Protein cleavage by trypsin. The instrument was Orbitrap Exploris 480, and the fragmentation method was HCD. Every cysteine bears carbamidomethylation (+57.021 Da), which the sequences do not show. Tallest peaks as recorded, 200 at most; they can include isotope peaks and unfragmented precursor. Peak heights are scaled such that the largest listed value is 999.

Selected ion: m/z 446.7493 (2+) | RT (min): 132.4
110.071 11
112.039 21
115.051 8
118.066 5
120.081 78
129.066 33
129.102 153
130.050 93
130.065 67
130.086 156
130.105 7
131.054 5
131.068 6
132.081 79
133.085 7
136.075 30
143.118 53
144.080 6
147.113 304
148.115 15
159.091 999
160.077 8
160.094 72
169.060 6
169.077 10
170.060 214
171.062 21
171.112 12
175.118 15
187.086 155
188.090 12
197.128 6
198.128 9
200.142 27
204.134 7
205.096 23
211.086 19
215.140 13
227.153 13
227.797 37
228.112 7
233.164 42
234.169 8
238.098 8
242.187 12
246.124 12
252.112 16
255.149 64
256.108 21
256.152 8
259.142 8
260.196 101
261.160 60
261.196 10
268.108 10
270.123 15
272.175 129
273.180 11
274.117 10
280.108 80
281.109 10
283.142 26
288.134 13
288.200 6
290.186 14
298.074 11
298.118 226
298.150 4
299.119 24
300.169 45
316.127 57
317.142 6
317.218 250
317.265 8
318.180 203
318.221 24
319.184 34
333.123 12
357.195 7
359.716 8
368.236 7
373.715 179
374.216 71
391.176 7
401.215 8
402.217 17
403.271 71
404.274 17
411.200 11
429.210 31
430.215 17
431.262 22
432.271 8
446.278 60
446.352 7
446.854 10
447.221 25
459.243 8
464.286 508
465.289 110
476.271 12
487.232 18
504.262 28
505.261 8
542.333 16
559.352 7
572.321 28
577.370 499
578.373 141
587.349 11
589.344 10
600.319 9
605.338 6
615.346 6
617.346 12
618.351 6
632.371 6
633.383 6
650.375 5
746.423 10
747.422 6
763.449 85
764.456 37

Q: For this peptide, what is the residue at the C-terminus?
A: Residue: lysine (K).

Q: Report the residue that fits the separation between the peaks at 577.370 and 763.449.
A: Taking the difference yields 186.079, in agreement with tryptophan (W), residue mass 186.079.

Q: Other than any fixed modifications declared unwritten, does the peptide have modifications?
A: Yes, it bears acetylation on the N-terminus.

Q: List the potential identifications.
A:
1. (ac)-SWLFGIK (0.99)

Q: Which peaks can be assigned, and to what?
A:
120.081 imm F
129.102 y(1)-H2O
130.050 b(1)
130.086 y(1)-NH3
143.118 internal GI-CO
147.113 y(1)
148.115 y(1) isotope
159.091 imm W
160.094 imm W isotope
171.112 internal GI
205.096 internal FG
233.164 internal LF-CO
234.169 internal LF-CO isotope
242.187 y(2)-H2O
260.196 y(2)
261.160 internal LF
272.175 internal WL-CO
273.180 internal WL-CO isotope
288.134 a(2)
298.118 b(2)-H2O
299.119 b(2)-H2O isotope
300.169 internal WL
316.127 b(2)
317.218 y(3)
318.180 internal LFG
318.221 y(3) isotope
319.184 internal LFG isotope
373.715 y(6)-NH3++
374.216 y(6)-NH3++ isotope
401.215 a(3)
411.200 b(3)-H2O
429.210 b(3)
430.215 b(3) isotope
431.262 internal LFGI
446.278 y(4)-H2O
464.286 y(4)
465.289 y(4) isotope
504.262 internal WLFG
505.261 internal WLFG isotope
577.370 y(5)
578.373 y(5) isotope
746.423 y(6)-NH3
747.422 y(6)-NH3 isotope
763.449 y(6)
764.456 y(6) isotope

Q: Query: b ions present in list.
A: b1, b2 and b3.

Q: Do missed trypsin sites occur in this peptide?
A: No missed sites.

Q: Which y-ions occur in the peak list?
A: y1, y2, y3, y4, y5 and y6.

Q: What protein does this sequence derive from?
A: ATPase family AAA domain-containing protein 3A (Atad3a, Q925I1), residues 2 to 8.